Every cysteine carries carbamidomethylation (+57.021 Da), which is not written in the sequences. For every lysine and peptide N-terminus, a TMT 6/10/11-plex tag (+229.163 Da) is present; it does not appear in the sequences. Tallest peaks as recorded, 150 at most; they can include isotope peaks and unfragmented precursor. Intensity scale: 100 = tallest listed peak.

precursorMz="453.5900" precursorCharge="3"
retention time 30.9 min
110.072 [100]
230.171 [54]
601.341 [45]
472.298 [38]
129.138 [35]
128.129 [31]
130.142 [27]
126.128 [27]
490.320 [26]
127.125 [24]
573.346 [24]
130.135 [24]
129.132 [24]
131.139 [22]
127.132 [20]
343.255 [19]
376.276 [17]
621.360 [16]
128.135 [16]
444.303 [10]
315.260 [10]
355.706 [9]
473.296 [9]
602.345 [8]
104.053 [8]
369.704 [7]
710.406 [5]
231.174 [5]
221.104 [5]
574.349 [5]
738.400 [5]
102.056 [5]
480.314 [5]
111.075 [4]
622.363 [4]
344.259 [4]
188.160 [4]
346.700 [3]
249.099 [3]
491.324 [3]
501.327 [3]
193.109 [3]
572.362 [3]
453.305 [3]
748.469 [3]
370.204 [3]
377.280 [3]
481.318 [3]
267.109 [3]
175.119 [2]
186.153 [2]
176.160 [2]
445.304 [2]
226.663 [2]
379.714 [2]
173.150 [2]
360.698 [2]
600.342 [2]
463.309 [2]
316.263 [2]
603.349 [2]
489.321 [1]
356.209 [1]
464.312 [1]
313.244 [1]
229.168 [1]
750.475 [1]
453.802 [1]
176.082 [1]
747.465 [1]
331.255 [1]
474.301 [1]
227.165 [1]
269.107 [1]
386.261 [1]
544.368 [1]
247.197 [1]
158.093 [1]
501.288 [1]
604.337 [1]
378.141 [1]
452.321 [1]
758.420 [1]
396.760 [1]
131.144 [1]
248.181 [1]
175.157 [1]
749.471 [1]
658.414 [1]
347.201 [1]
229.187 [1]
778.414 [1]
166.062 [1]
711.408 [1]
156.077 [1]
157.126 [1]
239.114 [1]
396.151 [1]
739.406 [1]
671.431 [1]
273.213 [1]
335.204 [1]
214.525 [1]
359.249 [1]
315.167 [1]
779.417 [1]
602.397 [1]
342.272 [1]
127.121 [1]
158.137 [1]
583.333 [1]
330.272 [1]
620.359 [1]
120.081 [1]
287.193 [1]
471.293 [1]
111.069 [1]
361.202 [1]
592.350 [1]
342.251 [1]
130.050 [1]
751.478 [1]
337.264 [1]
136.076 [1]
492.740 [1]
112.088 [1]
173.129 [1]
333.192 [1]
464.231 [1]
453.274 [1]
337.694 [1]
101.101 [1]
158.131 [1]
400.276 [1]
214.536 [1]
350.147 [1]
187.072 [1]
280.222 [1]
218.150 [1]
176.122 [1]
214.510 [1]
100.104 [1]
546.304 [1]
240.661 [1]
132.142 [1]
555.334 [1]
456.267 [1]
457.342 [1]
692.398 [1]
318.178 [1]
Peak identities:
102.056,immonium E
104.053,immonium M
110.072,immonium H
111.075,immonium H M+1
126.128,reporter
127.121,reporter
127.125,reporter
127.132,reporter
128.129,reporter
128.135,reporter
129.132,reporter
129.138,reporter
130.135,reporter
130.142,reporter
131.139,reporter
131.144,reporter
132.142,reporter M+1
230.171,tag ion
231.174,tag ion M+1
239.114,int. EH-CO
249.099,int. EH-H2O
267.109,int. EH
269.107,int. HM
315.260,a1
316.263,a1 M+1
343.255,b1
344.259,b1 M+1
359.249,y1-NH3
360.698,b4-H2O^2
361.202,b4-H2O^2 M+1
369.704,b4^2
370.204,b4^2 M+1
376.276,y1
377.280,y1 M+1
378.141,int. EEH-H2O
379.714,y4^2
396.151,int. EEH
444.303,a2
445.304,a2 M+1
472.298,b2
490.320,y2
491.324,y2 M+1
573.346,a3
574.349,a3 M+1
583.333,b3-H2O
601.341,b3
602.345,b3 M+1
603.349,y3-H2O
604.337,y3-NH3
621.360,y3
622.363,y3 M+1
710.406,a4
711.408,a4 M+1
738.400,b4
739.406,b4 M+1
758.420,y4
Likeliest peptide: LEEHMNK
How sure: 99%
Formula: C53[13C]8H101N13[15N]2O17S; Mass error: +3.8 ppm; Bonds covered: 6 of 6; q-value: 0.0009; Neutral mass: 1357.748 Da

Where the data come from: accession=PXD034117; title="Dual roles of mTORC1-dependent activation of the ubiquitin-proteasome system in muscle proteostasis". Organism of origin: Mus musculus. Experimental condition: material: skeletal muscle. Proteolytic enzyme: trypsin. These spectra were measured on Q Exactive HF.